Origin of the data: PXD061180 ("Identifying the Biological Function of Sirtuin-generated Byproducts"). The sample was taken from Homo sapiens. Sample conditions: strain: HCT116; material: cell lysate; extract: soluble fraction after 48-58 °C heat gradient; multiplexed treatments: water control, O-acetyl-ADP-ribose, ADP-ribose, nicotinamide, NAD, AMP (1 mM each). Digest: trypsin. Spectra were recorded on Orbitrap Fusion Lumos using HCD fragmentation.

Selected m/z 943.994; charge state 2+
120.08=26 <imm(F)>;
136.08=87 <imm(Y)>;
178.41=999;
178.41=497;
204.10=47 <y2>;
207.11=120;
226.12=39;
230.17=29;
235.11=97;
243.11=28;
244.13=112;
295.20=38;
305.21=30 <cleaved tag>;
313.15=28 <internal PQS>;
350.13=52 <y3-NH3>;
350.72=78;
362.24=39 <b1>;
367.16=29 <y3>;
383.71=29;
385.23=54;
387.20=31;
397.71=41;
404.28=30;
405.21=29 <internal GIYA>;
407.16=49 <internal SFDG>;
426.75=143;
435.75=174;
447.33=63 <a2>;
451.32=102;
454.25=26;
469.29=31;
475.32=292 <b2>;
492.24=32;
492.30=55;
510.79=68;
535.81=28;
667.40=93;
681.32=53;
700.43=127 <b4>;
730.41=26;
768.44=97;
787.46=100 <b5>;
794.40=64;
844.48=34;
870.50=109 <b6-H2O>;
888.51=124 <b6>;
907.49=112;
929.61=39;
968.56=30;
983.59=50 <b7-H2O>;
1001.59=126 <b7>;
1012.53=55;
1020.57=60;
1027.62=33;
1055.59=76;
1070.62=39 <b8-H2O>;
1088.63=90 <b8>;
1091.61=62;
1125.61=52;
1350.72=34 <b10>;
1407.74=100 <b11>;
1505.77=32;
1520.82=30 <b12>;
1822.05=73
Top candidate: [+304.2071]-GLPQSTISFDGIYAN
Confidence: 0.99
Molecular formula: C79[13C]7H132N18[15N]2O27
Share of listed intensity explained: 31%
Cleavage: one end was not made by the enzyme